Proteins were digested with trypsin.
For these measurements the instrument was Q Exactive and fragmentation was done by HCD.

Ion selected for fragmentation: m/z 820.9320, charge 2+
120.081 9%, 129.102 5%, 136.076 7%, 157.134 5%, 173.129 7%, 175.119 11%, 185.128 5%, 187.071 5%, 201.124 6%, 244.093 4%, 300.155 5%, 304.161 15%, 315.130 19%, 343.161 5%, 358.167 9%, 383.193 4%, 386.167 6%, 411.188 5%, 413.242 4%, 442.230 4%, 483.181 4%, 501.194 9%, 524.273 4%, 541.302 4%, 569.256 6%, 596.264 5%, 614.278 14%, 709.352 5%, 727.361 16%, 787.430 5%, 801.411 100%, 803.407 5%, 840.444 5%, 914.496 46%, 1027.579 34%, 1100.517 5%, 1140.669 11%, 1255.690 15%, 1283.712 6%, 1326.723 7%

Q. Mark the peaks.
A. 175.12: y1+ +R | 304.16: y2+ +E | 801.41: y7+ | 914.50: y8+ +L | 1027.58: y9+ +L | 1140.67: y10+ +L | 1255.69: y11+ +D | 1326.72: y12+ +A | 187.07: b2+ +AD | 315.13: b3+ +Q | 386.17: b4+ +A | 501.19: b5+ +D | 614.28: b6+ +L | 727.36: b7+ +L | 840.44: b8+ +L | 483.18: b5-H2O+ | 596.26: b6-H2O+ | 709.35: b7-H2O+ | 244.09: internal DQ | 300.16: internal ADL | 413.24: internal ADLL

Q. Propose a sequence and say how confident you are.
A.
1. ADQADLLLPLTADER - 99%

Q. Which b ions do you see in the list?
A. b2, b3, b4, b5, b6, b7 and b8.

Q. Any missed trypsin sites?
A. No, none.